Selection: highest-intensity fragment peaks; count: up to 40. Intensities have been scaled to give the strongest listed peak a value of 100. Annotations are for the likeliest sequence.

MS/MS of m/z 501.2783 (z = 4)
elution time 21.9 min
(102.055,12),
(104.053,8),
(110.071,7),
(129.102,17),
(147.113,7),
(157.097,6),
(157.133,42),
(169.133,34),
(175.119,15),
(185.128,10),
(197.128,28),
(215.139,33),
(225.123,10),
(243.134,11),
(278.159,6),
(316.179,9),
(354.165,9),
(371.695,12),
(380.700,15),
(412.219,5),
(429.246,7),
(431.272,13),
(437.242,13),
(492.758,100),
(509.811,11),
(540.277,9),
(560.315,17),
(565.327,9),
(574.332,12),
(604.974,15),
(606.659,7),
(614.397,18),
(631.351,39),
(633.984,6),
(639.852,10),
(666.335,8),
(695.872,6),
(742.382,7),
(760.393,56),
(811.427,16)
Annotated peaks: 157.13 is a(2)+, 614.40 is y(5)+, 129.10 is y(1)-H2O+, 811.43 is y(14)++, 574.33 is y(10)++, 102.06 is immonium E, 509.81 is y(9)++, 639.85 is y(11)++, 185.13 is b(2)+, 540.28 is int. PVSQQ, 565.33 is y(10)-H2O++, 104.05 is immonium M, 110.07 is immonium H, 606.66 is y(16)+++, 147.11 is y(1)+, 412.22 is int. PVSQ
Proposed peptide: AIPVSQQMEGPHLPNKKK [good]
Mods: none | Elemental formula: C88H148N26O25S | Monoisotopic mass: 2001.0830 Da | Share of listed intensity explained: 30% | Bonds covered: 7 of 17 | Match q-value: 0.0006 | From protein: Calpastatin (CAST, P20810) | Residues: 8-25 | Taxon: Homo sapiens | Observed mass: 2001.084 Da | Residues whose order the peaks leave open: A1-I2, P3-V4, S5-Q7, G10-L13, P14-K17

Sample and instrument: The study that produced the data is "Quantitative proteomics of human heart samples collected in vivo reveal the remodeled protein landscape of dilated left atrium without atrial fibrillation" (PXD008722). Organism(s): Homo sapiens. Sample details: material: right atrium biopsy; clinical group: mitral valve regurgitation; fraction: 10. Cleaved with trypsin. Spectra were acquired by HCD fragmentation; the instrument was Q Exactive.